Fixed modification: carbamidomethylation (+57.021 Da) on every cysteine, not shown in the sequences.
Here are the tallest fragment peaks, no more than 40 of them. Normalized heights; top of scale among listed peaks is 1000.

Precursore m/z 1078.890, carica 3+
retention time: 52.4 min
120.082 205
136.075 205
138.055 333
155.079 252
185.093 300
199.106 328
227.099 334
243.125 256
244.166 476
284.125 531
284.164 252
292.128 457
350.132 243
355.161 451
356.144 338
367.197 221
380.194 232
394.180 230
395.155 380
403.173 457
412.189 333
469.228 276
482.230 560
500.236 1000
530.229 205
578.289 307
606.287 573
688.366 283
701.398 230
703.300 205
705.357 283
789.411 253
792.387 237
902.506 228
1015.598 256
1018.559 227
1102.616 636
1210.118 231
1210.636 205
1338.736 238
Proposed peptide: GPEQYQIPSVTDIPEELHVSLLTTTQNPK
Chance of being right: 90%
Mods: none | Theoretical neutral mass: 3233.6456 Da | Matched intensity: 60% | Bonds covered: 12 of 28 | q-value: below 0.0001 | Neutral mass: 3233.648 Da | Order taken from the database: G1-P2, Y5-Q6, P8-L17, H18-V19, T24-N27, P28-K29
Peak labels:
Imm-Y	136.075
b2+	155.079
y2+	244.166
b3+	284.125
int PEQ	355.161
int PEE	356.144
int ELH	380.194
b4-H2O+	394.180
b4-NH3+	395.155
b4+	412.189
int IPEE	469.228
int PSVTD	500.236
int PEELH	606.287
y6+	688.366
b6+	703.300
int PEELHV	705.357
y7+	789.411
y8+	902.506
y9+	1015.598
y10+	1102.616
y22++	1210.118
y12+	1338.736

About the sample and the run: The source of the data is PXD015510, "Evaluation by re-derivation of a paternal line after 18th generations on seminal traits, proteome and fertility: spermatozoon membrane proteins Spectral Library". Sample source (organism): Oryctolagus cuniculus cuniculus. Sample conditions: strain: paternal line R; material: spermatozoa. The enzyme used for digestion was trypsin. Measurements were performed with TripleTOF 5600 as the instrument.